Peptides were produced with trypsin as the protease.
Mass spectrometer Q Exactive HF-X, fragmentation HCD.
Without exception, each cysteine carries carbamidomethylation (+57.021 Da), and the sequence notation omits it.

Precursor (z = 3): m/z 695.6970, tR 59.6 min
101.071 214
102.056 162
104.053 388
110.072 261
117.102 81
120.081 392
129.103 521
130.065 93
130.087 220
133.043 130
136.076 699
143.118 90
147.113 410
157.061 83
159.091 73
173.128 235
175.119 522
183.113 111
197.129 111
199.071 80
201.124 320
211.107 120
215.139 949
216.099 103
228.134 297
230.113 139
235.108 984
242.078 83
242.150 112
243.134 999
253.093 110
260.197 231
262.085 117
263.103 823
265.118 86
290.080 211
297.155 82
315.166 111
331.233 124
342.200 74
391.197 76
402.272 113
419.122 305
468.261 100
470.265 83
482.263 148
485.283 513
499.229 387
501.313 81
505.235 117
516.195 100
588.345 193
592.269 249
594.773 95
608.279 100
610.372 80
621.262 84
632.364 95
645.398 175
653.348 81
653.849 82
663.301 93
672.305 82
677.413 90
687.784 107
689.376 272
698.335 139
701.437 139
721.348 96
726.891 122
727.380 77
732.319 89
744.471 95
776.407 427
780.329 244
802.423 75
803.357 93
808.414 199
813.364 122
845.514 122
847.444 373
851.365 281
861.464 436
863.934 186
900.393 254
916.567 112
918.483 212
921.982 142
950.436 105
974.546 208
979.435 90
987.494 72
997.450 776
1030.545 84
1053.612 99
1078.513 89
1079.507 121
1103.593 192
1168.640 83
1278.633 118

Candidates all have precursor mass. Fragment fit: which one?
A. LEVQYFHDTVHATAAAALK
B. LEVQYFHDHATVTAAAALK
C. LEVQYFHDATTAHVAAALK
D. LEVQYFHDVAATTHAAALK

B, peptide LEVQYFHDHATVTAAAALK. Totals of matched b and y ions: 14 for A, 16 for B, 13 for C and 14 for D.

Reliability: 99%
Peak identities: 101.07 = Q immonium, 102.06 = E immonium, 110.07 = H immonium, 120.08 = F immonium, 129.10 = y(1)-H2O+, 130.09 = y(1)-NH3+, 136.08 = Y immonium, 147.11 = y(1)+, 215.14 = a(2)+, 243.13 = b(2)+, 260.20 = y(2)+, 315.17 = internal-TAAA, 331.23 = y(3)+, 342.20 = b(3)+, 391.20 = internal-VQY, 402.27 = y(4)+, 470.27 = b(4)+, 645.40 = y(7)+, 653.35 = y(13)++, 653.85 = y(13)++ 13C, 726.89 = y(14)++, 744.47 = y(8)+, 808.41 = y(15)++, 845.51 = y(9)+, 863.93 = y(16)-NH3++, 921.98 = y(17)++, 1053.61 = y(11)+, 1168.64 = y(12)+